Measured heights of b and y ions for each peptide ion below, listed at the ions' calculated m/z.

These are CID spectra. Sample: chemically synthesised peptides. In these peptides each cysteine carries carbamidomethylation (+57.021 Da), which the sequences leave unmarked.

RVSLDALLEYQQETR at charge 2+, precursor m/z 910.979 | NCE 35
[
276.167; 4 = y2
343.209; 1 = b3
456.293; 3 = b4
499.287; 6 = b9^2
533.268; 1 = y4
571.320; 65 = b5
625.822; 1 = y10^2
642.357; 4 = b6
661.326; 1 = y5
708.878; 1 = b12^2
755.441; 6 = b7
823.923; 1 = b14^2
824.390; 23 = y6
868.525; 8 = b8
953.432; 5 = y7
997.568; 23 = b9
1066.516; 4 = y8
1160.631; 6 = b10
1179.600; 5 = y9
1250.638; 100 = y10
1288.690; 6 = b11
1365.664; 4 = y11
1416.748; 2 = b12
1545.791; 15 = b13
1565.781; 3 = y13
1646.838; 3 = b14
1664.849; 5 = y14
]

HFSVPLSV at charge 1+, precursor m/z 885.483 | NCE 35
[
285.135; 48 = b2
372.167; 11 = b3
415.255; 68 = y4
471.235; 100 = b4
514.324; 15 = y5
568.288; 4 = b5
601.356; 8 = y6
681.372; 29 = b6
748.424; 7 = y7
768.404; 41 = b7
]

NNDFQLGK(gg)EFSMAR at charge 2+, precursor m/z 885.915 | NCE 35
[
344.120; 12 = b3
377.197; 8 = y3
464.229; 25 = y4
491.188; 7 = b4
576.795; 3 = y9^2
611.297; 34 = y5
619.247; 8 = b5
640.824; 3 = y10^2
654.304; 1 = b10^2
697.820; 9 = b11^2
714.359; 29 = y11^2
732.331; 21 = b6
740.340; 50 = y6
763.341; 3 = b12^2
771.872; 25 = y12^2
789.353; 2 = b7
798.859; 3 = b13^2
828.894; 59 = y13^2
982.477; 14 = y7
1031.490; 15 = b8
1039.499; 100 = y8
1152.583; 53 = y9
1160.533; 9 = b9
1280.642; 24 = y10
1307.601; 8 = b10
1394.634; 4 = b11
1427.710; 10 = y11
1525.674; 4 = b12
1542.737; 2 = y12
1596.711; 6 = b13
]

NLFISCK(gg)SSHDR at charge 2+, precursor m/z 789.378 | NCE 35
[
228.134; 4 = b2
290.146; 9 = y2
375.203; 49 = b3
427.205; 10 = y3
488.287; 9 = b4
489.247; 3 = b7^2
502.222; 4 = y7^2
514.237; 19 = y4
545.738; 12 = y8^2
575.319; 5 = b5
601.269; 33 = y5
602.280; 38 = y9^2
644.809; 10 = b10^2
675.815; 100 = y10^2
702.322; 5 = b11^2
732.357; 56 = y11^2
735.349; 7 = b6
843.407; 16 = y6
977.487; 6 = b7
1003.437; 31 = y7
1064.519; 7 = b8
1090.469; 87 = y8
1151.551; 2 = b9
1203.553; 38 = y9
1288.610; 7 = b10
1350.622; 15 = y10
1403.637; 16 = b11
]

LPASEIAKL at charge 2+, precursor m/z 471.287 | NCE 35
[
211.144; 5 = b2
260.197; 8 = y2
282.181; 3 = b3
287.184; 2 = y5^2
331.234; 3 = y3
366.219; 10 = y7^2
369.213; 2 = b4
405.740; 13 = b8^2
414.745; 100 = y8^2
444.318; 6 = y4
498.256; 4 = b5
573.361; 2 = y5
611.340; 3 = b6
660.393; 10 = y6
682.377; 11 = b7
731.430; 28 = y7
810.472; 5 = b8
828.483; 11 = y8
]

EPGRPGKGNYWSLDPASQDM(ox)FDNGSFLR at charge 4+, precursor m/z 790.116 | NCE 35
[
288.203; 18 = y2
347.188; 4 = y6^2
435.271; 36 = y3
440.225; 4 = b4
478.235; 16 = y8^2
481.577; 4 = b13^3
519.920; 5 = b14^3
522.303; 18 = y4
528.765; 4 = b10^2
551.753; 25 = y9^2
575.950; 13 = b16^3
579.325; 55 = y5
594.299; 5 = b6
604.960; 9 = b17^3
609.266; 29 = y10^2
621.804; 4 = b11^2
647.646; 11 = b18^3
665.320; 20 = b12^2
673.296; 36 = y11^2
685.989; 20 = b19^3
693.368; 44 = y6
716.812; 36 = y12^2
722.394; 18 = b7
735.001; 53 = b20^3
779.416; 98 = b8
800.857; 4 = y14^2
808.395; 75 = y7
822.366; 15 = b22^3
827.902; 7 = b15^2
855.389; 49 = y22^3
858.370; 9 = y15^2
860.380; 31 = b23^3
863.421; 100 = b16^2
874.396; 7 = y23^3
879.387; 5 = b24^3
893.459; 7 = b9
906.937; 49 = b17^2
908.398; 53 = b25^3
914.912; 7 = y16^2
955.463; 65 = y8
957.421; 58 = b26^3
958.428; 25 = y17^2
970.966; 55 = b18^2
977.787; 16 = y26^3
995.115; 60 = b27^3
1010.138; 38 = y27^3
1028.480; 49 = b19^2
1051.468; 5 = y18^2
1056.522; 4 = b10
1102.499; 51 = y9
1175.531; 7 = b21^2
1217.526; 24 = y10
1218.532; 24 = y21^2
1233.045; 5 = b22^2
1242.601; 4 = b11
1329.633; 2 = b12
1345.584; 4 = y11
]

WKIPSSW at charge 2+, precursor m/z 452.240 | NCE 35
[
205.097; 46 = y1
292.129; 24 = y2
315.182; 64 = b2
350.195; 4 = b6^2
359.200; 4 = y6^2
379.161; 7 = y3
428.266; 64 = b3
476.214; 77 = y4
525.318; 7 = b4
589.298; 100 = y5
612.350; 16 = b5
699.382; 56 = b6
717.393; 24 = y6
]

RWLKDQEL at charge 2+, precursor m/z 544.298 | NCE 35
[
261.145; 4 = y2
316.666; 3 = y5^2
343.188; 16 = b2
350.200; 20 = b5^2
373.208; 11 = y6^2
389.203; 4 = y3
414.230; 10 = b6^2
456.272; 100 = b3
466.248; 14 = y7^2
478.751; 52 = b7^2
504.230; 7 = y4
584.367; 47 = b4
632.325; 13 = y5
699.394; 45 = b5
745.409; 6 = y6
827.452; 20 = b6
931.488; 7 = y7
]

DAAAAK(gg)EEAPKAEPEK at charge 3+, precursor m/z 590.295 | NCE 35
[
187.071; 13 = b2
258.108; 28 = b3
329.146; 15 = b4
373.208; 10 = y3
400.183; 20 = b5
435.240; 24 = y8^2
499.761; 17 = y9^2
564.283; 24 = y10^2
573.288; 2 = y5
642.321; 5 = b6
685.352; 66 = y11^2
698.839; 5 = b13^2
701.383; 2 = y6
720.870; 100 = y12^2
747.365; 2 = b14^2
756.389; 99 = y13^2
771.363; 7 = b7
791.907; 55 = y14^2
798.436; 5 = y7
811.886; 2 = b15^2
827.426; 1 = y15^2
869.473; 1 = y8
900.406; 5 = b8
971.443; 2 = b9
998.515; 1 = y9
]

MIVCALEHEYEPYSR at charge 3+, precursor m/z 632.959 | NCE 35
[
245.132; 7 = b2
261.637; 2 = y4^2
344.200; 2 = b3
504.231; 1 = b4
522.267; 13 = y4
540.741; 2 = y8^2
542.252; 3 = b9^2
575.268; 1 = b5
605.262; 2 = y9^2
623.783; 5 = b10^2
651.310; 5 = y5
661.804; 3 = y10^2
688.352; 10 = b6
697.323; 6 = y11^2
777.338; 22 = y12^2
814.373; 2 = y6
817.395; 2 = b7
818.363; 2 = b13^2
826.872; 100 = y13^2
883.414; 12 = y14^2
1083.496; 2 = b9
]

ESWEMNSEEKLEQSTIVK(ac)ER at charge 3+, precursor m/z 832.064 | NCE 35
[
237.637; 1 = y3^2
287.171; 2 = y4^2
304.162; 6 = y2
343.713; 4 = y5^2
394.237; 3 = y6^2
403.161; 1 = b3
437.753; 5 = y7^2
474.267; 28 = y3
501.783; 3 = y8^2
532.204; 6 = b4
566.304; 11 = y9^2
573.336; 100 = y4
625.753; 7 = b10^2
663.244; 6 = b5
682.295; 14 = b11^2
686.420; 55 = y5
686.893; 15 = y11^2
746.817; 34 = b12^2
751.415; 11 = y12^2
777.287; 4 = b6
787.467; 40 = y6
810.846; 69 = b13^2
815.936; 58 = y13^2
854.362; 8 = b14^2
859.452; 11 = y14^2
864.319; 3 = b7
874.499; 18 = y7
904.886; 17 = b15^2
916.473; 19 = y15^2
961.428; 28 = b16^2
981.994; 21 = y16^2
993.362; 5 = b8
1002.558; 27 = y8
1010.962; 9 = b17^2
1046.515; 20 = y17^2
1096.015; 13 = b18^2
1122.404; 6 = b9
1131.600; 35 = y9
1139.555; 11 = y18^2
1160.536; 12 = b19^2
1183.071; 8 = y19^2
1244.684; 5 = y10
1250.499; 3 = b10
1363.583; 12 = b11
1492.626; 5 = b12
]

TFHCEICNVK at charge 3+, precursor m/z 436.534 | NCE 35
[
147.113; 2 = y1
246.181; 1 = y2
249.123; 3 = b2
260.631; 6 = y4^2
273.610; 1 = b4^2
317.173; 8 = y5^2
338.131; 17 = b5^2
360.224; 8 = y3
381.694; 2 = y6^2
386.182; 22 = b3
394.673; 28 = b6^2
461.710; 16 = y7^2
474.689; 1 = b7^2
520.255; 100 = y4
530.239; 64 = y8^2
531.710; 5 = b8^2
546.213; 1 = b4
581.244; 3 = b9^2
603.773; 38 = y9^2
633.339; 18 = y5
675.255; 23 = b5
762.381; 1 = y6
788.340; 4 = b6
922.412; 1 = y7
]

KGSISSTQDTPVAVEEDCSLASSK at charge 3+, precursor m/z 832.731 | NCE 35
[
321.177; 28 = y3
386.240; 2 = b4
392.214; 20 = y4
473.272; 2 = b5
503.246; 5 = b10^2
505.298; 7 = y5
551.772; 3 = b11^2
560.304; 2 = b6
563.240; 4 = y10^2
592.330; 20 = y6
601.307; 6 = b12^2
612.774; 7 = y11^2
636.825; 28 = b13^2
648.293; 7 = y12^2
661.352; 3 = b7
686.359; 38 = b14^2
746.353; 18 = y14^2
750.881; 28 = b15^2
752.361; 22 = y7
789.410; 4 = b8
796.877; 9 = y15^2
815.402; 28 = b16^2
867.388; 25 = y8
872.915; 14 = b17^2
904.437; 5 = b9
952.931; 16 = b18^2
996.430; 40 = y9
1005.485; 21 = b10
1012.460; 1 = y19^2
1052.989; 33 = b20^2
1055.976; 2 = y20^2
1088.507; 100 = b21^2
1125.473; 39 = y10
1132.023; 34 = b22^2
1175.539; 10 = b23^2
1201.606; 11 = b12
1224.541; 14 = y11
1272.643; 8 = b13
1295.578; 8 = y12
1371.711; 7 = b14
1491.700; 1 = y14
]

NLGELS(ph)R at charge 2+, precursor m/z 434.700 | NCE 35
[
175.119; 2 = y1
228.134; 47 = b2
285.156; 4 = b3
321.136; 3 = y5^2
342.117; 4 = y2
377.678; 26 = y6^2
414.198; 10 = b4
455.201; 8 = y3
527.282; 1 = b5
584.244; 3 = y4
641.265; 100 = y5
]